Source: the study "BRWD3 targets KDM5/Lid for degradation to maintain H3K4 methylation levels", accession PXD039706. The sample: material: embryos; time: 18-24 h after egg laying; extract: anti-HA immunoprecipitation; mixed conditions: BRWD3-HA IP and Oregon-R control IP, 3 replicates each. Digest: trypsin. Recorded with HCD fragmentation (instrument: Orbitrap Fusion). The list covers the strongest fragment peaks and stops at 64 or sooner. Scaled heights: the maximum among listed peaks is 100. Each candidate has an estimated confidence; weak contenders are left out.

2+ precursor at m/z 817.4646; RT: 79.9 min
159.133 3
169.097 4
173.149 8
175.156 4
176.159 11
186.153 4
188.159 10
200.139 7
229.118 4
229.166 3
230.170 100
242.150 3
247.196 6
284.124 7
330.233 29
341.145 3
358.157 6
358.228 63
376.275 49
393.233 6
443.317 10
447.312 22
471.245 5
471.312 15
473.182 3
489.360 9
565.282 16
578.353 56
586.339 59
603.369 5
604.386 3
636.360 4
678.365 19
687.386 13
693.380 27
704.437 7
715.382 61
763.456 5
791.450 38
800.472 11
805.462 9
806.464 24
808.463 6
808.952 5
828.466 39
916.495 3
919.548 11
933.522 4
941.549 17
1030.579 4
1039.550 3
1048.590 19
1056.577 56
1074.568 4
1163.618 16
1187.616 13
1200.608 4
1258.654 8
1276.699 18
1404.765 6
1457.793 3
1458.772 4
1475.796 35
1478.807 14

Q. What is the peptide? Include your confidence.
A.
1. (tmt)-QIDEIIDMAK(tmt) (99%)

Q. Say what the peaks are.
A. 229.12 is ID internal, 230.17 is cleaved tag, 330.23 is a1, 358.23 is b1, 376.28 is y1, 443.32 is a2, 447.31 is y2, 471.25 is IDEI internal, 471.31 is b2, 578.35 is y3, 586.34 is b3, 687.39 is a4, 693.38 is y4, 715.38 is b4, 800.47 is a5, 806.46 is y5, 808.46 is parent-H2O++, 808.95 is parent-NH3++, 828.47 is b5, 919.55 is y6, 941.55 is b6, 1030.58 is y7-H2O, 1039.55 is b7-NH3, 1048.59 is y7, 1056.58 is b7, 1163.62 is y8, 1187.62 is b8, 1258.65 is b9, 1276.70 is y9

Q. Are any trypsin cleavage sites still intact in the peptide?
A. Zero.